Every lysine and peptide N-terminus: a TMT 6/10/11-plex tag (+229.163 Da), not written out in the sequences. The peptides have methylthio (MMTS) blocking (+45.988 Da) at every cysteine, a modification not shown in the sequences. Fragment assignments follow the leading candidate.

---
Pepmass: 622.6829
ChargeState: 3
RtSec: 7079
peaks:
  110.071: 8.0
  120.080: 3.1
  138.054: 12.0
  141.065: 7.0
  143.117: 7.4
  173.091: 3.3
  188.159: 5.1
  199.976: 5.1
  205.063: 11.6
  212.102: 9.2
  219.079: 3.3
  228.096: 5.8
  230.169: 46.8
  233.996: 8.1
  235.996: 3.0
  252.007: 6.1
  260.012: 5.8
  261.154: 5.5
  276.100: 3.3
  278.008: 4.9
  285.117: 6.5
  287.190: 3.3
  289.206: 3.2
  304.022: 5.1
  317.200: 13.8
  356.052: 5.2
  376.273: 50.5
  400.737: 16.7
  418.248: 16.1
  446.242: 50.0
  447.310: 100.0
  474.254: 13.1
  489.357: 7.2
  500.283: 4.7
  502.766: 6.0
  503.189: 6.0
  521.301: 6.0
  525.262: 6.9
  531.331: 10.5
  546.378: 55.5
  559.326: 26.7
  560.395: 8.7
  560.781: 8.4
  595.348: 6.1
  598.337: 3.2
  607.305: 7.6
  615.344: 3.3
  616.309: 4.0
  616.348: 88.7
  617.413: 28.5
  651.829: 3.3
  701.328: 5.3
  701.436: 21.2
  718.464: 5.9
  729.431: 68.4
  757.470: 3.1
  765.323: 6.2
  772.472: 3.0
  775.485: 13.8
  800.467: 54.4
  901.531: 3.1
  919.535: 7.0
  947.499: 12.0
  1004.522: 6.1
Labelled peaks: 376.273 = y1 +K | 447.310 = y2 +A | 546.378 = y3 +V | 617.413 = y4 +A | 718.464 = y5 +T | 775.485 = y6 +G | 919.535 = y8 +GS | 317.200 = b1 +S | 446.242 = b2 +E | 559.326 = b3 +I | 616.348 = b4 +G | 729.431 = b5 +I | 800.467 = b6 +A | 947.499 = b7 +M(+15.99) | 1004.522 = b8 +G | 701.436 = y5-NH3 | 757.470 = y6-H2O | 901.531 = y8-H2O | 598.337 = b4-H2O | 289.206 = a1 | 418.248 = a2 | 531.331 = a3 | 772.472 = a6 | 173.091 = int. TA | 205.063 = int. M(+15.99)G | 219.079 = int. AM(+15.99) | 276.100 = int. AM(+15.99)G | 230.169 = cleaved tag
Rank 1: SEIGIAM(+15.99)GSGTAVAK
ID confidence: 99%
Alternative assignments: none close
Formula: C74[13C]8H142N18[15N]2O26S | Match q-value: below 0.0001 | Neutral mass: 1865.027 Da | Stretches of unproven order: none

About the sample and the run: Species in the dataset: Mus musculus and Rattus norvegicus. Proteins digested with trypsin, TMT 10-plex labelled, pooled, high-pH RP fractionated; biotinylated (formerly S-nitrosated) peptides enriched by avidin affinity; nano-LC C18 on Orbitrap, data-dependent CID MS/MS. The digestion used trypsin. Instrument for these spectra: Q Exactive HF.